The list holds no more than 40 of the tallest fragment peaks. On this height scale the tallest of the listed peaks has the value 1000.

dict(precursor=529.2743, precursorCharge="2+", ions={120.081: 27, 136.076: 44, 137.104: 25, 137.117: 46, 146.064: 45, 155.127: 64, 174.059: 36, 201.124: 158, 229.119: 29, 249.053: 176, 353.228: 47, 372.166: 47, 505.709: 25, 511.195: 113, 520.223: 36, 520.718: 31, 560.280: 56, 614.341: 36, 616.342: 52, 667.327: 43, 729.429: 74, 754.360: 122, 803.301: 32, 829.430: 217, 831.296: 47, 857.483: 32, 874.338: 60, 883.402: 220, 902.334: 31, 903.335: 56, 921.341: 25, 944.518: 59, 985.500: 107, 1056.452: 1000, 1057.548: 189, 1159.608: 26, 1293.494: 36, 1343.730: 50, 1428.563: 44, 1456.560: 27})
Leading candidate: DLSQNFPTK[Label:13C(6)15N(2)]
Estimated confidence: 65%
Alternative assignments: none
Peak labels: y1 at 155.127, y3 at 353.228, y5 at 614.341, y7 at 829.430, b2 at 229.119, y1-H2O at 137.117, a2 at 201.124, precursor at 1057.548, F immonium at 120.081

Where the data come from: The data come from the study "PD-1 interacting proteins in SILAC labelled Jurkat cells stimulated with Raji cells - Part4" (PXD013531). The sample analysed here came from Homo sapiens. Digestion protease: trypsin. Run on Orbitrap Fusion Lumos. Multiply charged fragments may be listed at their singly charged m/z, since the data were charge-deconvoluted.